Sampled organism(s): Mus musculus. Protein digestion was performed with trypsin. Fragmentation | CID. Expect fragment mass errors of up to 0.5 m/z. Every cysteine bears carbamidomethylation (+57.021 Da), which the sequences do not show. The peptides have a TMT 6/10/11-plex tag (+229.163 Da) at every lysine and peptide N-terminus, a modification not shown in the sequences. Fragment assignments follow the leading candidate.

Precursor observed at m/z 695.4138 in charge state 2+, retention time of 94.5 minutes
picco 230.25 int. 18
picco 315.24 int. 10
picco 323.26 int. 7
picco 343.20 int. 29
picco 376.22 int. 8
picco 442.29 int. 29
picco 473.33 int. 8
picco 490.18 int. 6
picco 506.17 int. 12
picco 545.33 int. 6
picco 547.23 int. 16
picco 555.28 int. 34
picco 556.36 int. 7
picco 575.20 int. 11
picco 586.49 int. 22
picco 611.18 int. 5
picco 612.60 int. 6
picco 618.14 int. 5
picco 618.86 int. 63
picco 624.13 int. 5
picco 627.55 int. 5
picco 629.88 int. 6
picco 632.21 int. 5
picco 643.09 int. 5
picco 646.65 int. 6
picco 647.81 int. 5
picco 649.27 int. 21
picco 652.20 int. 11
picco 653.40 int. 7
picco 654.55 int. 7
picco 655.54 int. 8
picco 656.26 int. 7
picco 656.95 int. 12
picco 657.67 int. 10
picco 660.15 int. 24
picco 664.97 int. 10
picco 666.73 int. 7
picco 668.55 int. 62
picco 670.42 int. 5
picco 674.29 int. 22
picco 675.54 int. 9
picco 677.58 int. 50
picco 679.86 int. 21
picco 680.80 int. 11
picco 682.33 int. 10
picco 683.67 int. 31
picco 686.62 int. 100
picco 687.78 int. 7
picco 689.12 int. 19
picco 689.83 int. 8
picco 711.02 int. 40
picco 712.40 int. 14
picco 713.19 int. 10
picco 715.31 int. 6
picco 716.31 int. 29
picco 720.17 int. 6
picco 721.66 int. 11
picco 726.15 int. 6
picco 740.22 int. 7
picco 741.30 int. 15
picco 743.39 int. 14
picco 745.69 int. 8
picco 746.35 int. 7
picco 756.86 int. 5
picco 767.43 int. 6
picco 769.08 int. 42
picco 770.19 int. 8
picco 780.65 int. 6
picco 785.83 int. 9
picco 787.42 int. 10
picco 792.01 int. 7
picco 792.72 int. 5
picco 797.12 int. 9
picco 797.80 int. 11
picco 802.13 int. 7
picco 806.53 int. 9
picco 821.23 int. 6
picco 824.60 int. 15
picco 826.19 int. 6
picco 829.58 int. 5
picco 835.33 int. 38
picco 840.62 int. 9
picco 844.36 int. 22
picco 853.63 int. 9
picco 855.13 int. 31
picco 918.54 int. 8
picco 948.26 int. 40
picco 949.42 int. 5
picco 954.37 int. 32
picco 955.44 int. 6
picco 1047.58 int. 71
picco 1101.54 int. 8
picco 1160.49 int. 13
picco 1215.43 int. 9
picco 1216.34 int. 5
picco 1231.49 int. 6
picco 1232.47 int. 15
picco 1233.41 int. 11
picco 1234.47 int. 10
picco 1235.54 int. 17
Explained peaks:
a1: 315.24
b1: 343.20
b2: 442.29
b3: 555.28
b3 13C: 556.36
y5-NH3: 632.21
y5: 649.27
p-H2O++: 686.62
b4: 741.30
y6: 835.33
y7: 948.26
y7 13C: 949.42
b6: 954.37
b6 13C: 955.44
y8: 1047.58
b7: 1101.54
b8: 1215.43
b8 13C: 1216.34
Rank 1: IVLWNVFNR
Reliability: confident
Calculated monoisotopic mass: 1388.8131 Da; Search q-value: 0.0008; Cleavage: one end was not made by the enzyme; Residues whose order the peaks leave open: N5-V6